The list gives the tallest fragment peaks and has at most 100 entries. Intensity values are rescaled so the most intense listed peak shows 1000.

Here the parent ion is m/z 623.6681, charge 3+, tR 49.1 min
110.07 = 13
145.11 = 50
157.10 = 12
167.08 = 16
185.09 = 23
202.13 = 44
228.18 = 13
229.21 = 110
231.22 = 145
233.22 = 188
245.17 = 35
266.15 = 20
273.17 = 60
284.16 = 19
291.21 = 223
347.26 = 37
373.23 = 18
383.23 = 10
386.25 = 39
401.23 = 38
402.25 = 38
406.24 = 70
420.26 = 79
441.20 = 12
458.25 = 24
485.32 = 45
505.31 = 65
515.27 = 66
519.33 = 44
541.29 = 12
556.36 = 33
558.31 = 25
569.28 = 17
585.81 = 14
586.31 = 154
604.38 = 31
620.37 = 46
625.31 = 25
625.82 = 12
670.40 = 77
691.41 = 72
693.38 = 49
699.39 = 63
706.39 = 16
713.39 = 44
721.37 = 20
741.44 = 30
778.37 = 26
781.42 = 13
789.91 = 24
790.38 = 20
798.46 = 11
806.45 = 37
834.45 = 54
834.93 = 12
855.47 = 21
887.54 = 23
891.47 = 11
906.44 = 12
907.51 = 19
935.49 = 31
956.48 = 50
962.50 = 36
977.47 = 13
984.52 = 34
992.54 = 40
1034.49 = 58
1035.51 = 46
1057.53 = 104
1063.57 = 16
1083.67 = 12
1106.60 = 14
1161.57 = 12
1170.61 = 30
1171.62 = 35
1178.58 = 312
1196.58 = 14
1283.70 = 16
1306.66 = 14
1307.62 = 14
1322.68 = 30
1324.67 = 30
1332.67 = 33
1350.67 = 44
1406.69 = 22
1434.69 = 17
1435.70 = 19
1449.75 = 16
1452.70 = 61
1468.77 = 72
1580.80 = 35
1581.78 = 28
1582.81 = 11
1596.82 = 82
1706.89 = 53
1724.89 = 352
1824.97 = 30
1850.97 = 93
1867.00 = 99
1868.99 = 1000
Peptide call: no peptide assigned

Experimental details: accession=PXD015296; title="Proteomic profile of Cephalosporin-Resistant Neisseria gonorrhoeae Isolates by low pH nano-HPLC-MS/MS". Organism of origin: Neisseria gonorrhoeae. Digestion protease: trypsin. Instrument: Q Exactive.